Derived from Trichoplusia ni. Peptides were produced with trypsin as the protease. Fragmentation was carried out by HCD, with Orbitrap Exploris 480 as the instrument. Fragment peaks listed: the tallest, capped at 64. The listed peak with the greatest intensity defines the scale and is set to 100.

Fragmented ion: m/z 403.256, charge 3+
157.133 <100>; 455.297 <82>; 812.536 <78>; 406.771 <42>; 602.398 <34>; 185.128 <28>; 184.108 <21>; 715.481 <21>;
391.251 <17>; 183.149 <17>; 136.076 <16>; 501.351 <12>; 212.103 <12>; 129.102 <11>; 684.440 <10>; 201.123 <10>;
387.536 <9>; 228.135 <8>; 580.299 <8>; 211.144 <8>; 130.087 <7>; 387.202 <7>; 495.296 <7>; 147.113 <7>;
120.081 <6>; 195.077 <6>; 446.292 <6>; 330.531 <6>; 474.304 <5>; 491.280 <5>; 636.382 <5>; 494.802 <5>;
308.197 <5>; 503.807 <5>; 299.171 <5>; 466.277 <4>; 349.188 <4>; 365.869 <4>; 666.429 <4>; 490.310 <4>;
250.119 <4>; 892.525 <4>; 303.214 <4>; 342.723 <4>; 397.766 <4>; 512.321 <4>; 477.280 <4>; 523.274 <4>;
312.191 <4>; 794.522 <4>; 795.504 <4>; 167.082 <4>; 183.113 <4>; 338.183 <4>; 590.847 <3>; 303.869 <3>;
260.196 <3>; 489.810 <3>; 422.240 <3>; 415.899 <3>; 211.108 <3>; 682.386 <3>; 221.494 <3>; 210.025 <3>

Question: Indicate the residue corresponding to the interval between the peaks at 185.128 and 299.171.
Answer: The residue mass of asparagine (N) is 114.043, which matches the gap of 114.043.

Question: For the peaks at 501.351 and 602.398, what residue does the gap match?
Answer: Observed 101.047, residue mass 101.048, matched to threonine (T).

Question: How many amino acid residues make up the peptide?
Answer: 11 residues.

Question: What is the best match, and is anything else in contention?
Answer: ALNPPLTVVRK (high)

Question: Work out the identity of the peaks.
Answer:
m/z 157.13: a2
m/z 455.30: y8++
m/z 812.54: y7
m/z 406.77: y7++
m/z 602.40: y5
m/z 185.13: b2
m/z 184.11: internal-NP-CO
m/z 715.48: y6
m/z 183.15: internal-PL-CO
m/z 501.35: y4
m/z 212.10: internal-NP
m/z 129.10: y1-H2O
m/z 201.12: internal-TV
m/z 228.14: internal-LN
m/z 211.14: internal-PL
m/z 130.09: y1-NH3
m/z 147.11: y1
m/z 446.29: y8-H2O++
m/z 308.20: internal-PPL
m/z 503.81: y9-NH3++
m/z 299.17: b3
m/z 666.43: internal-PLTVVR
m/z 303.21: y2
m/z 397.77: y7-H2O++
m/z 512.32: y9++
m/z 312.19: internal-PLT
m/z 794.52: y7-H2O
m/z 795.50: y7-NH3
m/z 183.11: internal-TV-H2O
m/z 303.87: y8+++
m/z 422.24: internal-LNPP